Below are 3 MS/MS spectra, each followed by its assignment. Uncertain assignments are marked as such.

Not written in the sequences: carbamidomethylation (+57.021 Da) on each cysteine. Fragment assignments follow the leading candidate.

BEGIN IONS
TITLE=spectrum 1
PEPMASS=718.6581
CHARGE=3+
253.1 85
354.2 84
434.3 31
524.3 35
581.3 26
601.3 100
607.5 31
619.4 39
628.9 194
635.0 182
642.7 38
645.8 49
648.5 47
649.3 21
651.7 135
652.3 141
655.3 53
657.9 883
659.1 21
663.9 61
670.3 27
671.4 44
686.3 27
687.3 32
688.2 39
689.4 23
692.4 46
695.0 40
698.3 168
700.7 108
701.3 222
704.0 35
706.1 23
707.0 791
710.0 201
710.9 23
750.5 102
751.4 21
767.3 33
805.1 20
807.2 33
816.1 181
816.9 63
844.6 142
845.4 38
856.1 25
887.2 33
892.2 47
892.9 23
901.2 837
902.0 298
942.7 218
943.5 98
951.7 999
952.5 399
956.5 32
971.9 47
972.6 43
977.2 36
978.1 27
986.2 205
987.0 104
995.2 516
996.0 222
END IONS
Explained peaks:
ion	m/z
y2	253.1
y5	524.3
y6	655.3
b5	687.3
b10 2+	607.5
b11 2+	671.4
b13 2+	750.5
b14 2+	816.1
b15 2+	844.6
b16 3+	601.3
b17 2+	951.7
b17 3+	635.0
b18 2+	995.2
b17-H2O 2+	942.7
b18-H2O 2+	986.2
y3 or b3	354.2
y16 2+ or b16 2+	901.2
Matches:
- SHEWFKPEGDQGTMGLTSF, 99%

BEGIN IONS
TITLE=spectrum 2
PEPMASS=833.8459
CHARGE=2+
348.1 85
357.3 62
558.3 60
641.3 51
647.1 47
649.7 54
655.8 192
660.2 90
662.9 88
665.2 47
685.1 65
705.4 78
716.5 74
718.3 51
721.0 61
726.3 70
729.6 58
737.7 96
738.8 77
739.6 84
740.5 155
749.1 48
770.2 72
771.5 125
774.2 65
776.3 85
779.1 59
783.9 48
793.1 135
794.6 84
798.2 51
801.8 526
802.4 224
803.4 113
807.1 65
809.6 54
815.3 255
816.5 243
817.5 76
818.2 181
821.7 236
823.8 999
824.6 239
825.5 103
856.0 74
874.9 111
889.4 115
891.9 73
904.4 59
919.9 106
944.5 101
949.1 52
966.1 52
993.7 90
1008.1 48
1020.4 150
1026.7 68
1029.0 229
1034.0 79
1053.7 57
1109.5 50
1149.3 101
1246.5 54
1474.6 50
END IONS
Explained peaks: no ion series assigned
Matches: unassigned

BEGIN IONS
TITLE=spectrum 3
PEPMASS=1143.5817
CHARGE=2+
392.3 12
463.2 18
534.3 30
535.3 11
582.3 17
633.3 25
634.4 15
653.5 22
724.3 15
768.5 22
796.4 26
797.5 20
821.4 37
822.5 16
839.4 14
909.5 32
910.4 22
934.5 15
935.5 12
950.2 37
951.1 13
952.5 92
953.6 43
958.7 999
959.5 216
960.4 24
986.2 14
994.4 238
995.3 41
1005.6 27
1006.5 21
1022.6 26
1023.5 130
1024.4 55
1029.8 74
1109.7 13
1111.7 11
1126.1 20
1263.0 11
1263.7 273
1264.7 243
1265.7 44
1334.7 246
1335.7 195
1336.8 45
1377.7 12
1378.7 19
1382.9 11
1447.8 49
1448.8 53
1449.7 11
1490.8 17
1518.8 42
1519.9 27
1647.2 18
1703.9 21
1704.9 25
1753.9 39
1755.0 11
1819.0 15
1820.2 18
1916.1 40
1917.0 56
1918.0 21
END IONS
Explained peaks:
ion	m/z
y3	392.3
y5	534.3
y6	633.3
y7	796.4
y8	909.5
y9	1022.6
y10	1109.7
y12	1263.7
y13	1334.7
y14	1447.8
y15	1518.8
y17	1703.9
y19	1916.1
y19 2+	958.7
y20 2+	994.4
y21 2+	1029.8
b8	768.5
b9	839.4
b10	952.5
b11	1023.5
b14	1264.7
b16	1490.8
b9-H2O	821.4
b10-H2O	934.5
y5 iso1	535.3
y8 iso1	910.4
b10 iso1	953.6
b11 iso1	1024.4
b14 iso1	1265.7
y13 iso1	1335.7
y14 iso1	1448.8
y15 iso1	1519.9
y17 iso1	1704.9
y19 iso1	1917.0
Matches:
- EVAAPN[+0.9840]GQAIAPGSILYVAACGR, 80%
- EVAAPNGQ[+0.9840]AIAPGSILYVAACGR, 10%

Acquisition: organism=Ceratopteris richardii. Protein digestion was performed with trypsin. Spectra from Orbitrap Fusion. MS2 resolution: low (0.5 m/z tolerance).